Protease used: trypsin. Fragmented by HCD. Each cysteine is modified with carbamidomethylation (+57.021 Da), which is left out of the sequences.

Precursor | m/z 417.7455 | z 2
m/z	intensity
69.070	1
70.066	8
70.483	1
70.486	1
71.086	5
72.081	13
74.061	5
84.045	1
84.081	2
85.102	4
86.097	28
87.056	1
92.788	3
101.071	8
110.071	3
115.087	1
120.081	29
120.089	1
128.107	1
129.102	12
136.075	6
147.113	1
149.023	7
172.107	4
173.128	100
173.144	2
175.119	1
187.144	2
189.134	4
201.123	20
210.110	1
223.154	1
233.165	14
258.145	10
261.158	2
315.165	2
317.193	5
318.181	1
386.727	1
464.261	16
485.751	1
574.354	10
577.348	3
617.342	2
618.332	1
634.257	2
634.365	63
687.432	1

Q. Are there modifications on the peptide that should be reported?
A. Reportable modification: yes; methylation on R8.

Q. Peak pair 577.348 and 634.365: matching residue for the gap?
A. A difference of 57.017 is observed; it matches glycine (G), residue mass 57.021.

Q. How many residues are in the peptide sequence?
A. 8 residues in total.

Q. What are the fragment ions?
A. 189.13 [y1 +R[Methyl]], 317.19 [y3 +AG], 464.26 [y4 +F], 577.35 [y5 +L], 634.37 [y6 +G], 201.12 [b2 +TV], 258.15 [b3 +G], 172.11 [y1-NH3], 617.34 [y6-NH3], 74.06 [a1], 173.13 [a2], 233.17 [internal-LF-CO], 261.16 [internal-LF], 318.18 [internal-GLF], 72.08 [imm. V], 86.10 [imm. L/I], 120.08 [imm. F]

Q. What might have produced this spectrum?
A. {"TVGLFAGR[Methyl]": "probable"}

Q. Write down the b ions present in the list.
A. b2 and b3.

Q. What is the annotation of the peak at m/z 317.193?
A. What appears at m/z 317.193 is y3, namely the last 3 residues (AGR), charge 1+.

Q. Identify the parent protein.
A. Coilin (COIL, P38432), residues 343 to 350.

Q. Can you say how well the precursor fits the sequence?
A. The deviation from the calculated m/z of 417.7452 is +0.6 ppm.